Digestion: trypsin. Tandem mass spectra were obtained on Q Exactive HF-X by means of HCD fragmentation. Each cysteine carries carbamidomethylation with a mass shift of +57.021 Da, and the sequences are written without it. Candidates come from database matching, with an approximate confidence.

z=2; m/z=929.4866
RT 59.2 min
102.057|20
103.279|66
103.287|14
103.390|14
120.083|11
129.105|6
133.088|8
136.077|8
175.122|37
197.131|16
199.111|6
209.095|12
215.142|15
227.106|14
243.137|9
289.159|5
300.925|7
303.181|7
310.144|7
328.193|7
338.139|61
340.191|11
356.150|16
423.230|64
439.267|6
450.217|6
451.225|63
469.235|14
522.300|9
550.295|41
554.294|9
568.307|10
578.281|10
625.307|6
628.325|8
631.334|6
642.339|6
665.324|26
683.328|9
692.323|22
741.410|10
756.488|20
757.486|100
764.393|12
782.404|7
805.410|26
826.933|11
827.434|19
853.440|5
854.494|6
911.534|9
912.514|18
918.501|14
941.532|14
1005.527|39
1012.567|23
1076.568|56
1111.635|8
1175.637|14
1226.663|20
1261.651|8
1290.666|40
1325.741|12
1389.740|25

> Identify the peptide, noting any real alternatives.
* EPEIVDVASLLNQM[Oxidation]GAR | 99%

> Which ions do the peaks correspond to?
102.06: a(1) | 175.12: y(1) | 199.11: a(2) | 209.10: b(2)-H2O | 215.14: int EI-CO | 227.11: b(2) | 243.14: int EI | 303.18: y(3) | 328.19: int IVD | 338.14: b(3)-H2O | 340.19: int PEI | 356.15: b(3) | 450.22: y(4) | 451.23: b(4)-H2O | 469.24: b(4) | 550.30: b(5)-H2O | 554.29: int PEIVD | 568.31: b(5) | 578.28: y(5) | 628.33: y(6)-CH4SO | 665.32: b(6)-H2O | 683.33: b(6) | 692.32: y(6) | 741.41: y(7)-CH4SO | 764.39: b(7)-H2O | 782.40: b(7) | 805.41: y(7) | 853.44: b(8) | 854.49: y(8)-CH4SO | 918.50: y(8) | 941.53: y(9)-CH4SO | 1005.53: y(9) | 1012.57: y(10)-CH4SO | 1076.57: y(10) | 1111.64: y(11)-CH4SO | 1175.64: y(11) | 1226.66: y(12)-CH4SO | 1290.67: y(12) | 1325.74: y(13)-CH4SO | 1389.74: y(13)

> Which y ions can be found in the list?
y1, y3, y4, y5, y6, y7, y8, y9, y10, y11, y12 and y13.

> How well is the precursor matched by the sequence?
The theoretical value, m/z 929.4724, yields a relative error of +15.3 ppm.